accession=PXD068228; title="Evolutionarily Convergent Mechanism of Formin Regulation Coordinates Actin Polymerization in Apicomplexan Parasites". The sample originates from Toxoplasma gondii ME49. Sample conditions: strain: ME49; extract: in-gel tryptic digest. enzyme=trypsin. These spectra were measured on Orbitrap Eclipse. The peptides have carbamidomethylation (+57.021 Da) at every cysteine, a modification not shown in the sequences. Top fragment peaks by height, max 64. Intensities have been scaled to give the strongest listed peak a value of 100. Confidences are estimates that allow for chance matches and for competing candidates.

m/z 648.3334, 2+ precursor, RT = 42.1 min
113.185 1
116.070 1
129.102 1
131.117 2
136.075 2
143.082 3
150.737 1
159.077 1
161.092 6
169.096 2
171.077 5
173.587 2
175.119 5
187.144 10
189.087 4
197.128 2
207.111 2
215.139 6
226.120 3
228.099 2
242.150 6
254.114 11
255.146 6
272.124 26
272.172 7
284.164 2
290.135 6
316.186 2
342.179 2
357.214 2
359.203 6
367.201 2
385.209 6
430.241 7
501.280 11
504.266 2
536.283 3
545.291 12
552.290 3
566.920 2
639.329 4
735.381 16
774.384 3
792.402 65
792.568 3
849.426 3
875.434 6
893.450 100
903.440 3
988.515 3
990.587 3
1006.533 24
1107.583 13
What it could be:
#1 TSTLTGSFAASPR, probability 99%
Elemental formula: C55H90N16O20; Theoretical neutral mass: 1294.6517 Da; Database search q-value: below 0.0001; Observed mass: 1294.652 Da; Order taken from the database: T1-S2, S7-F8
Identified fragments:
- 143.082: int(AA)
- 159.077: int(TG)
- 161.092: a2
- 171.077: b2-H2O
- 175.119: y1
- 187.144: int(TL-CO)
- 189.087: b2
- 197.128: int(TL-H2O)
- 215.139: int(TL)
- 255.146: y2-NH3
- 272.124: b3-H2O
- 272.172: y2
- 290.135: b3
- 316.186: int(TLT)
- 342.179: y3-NH3
- 359.203: y3
- 385.209: b4-H2O
- 430.241: y4
- 501.280: y5
- 504.266: b5
- 545.291: y11-H2O 2+
- 639.329: precursor-H2O 2+
- 735.381: y7
- 774.384: y8-H2O
- 792.402: y8
- 875.434: y9-H2O
- 893.450: y9
- 988.515: y10-H2O
- 1006.533: y10
- 1107.583: y11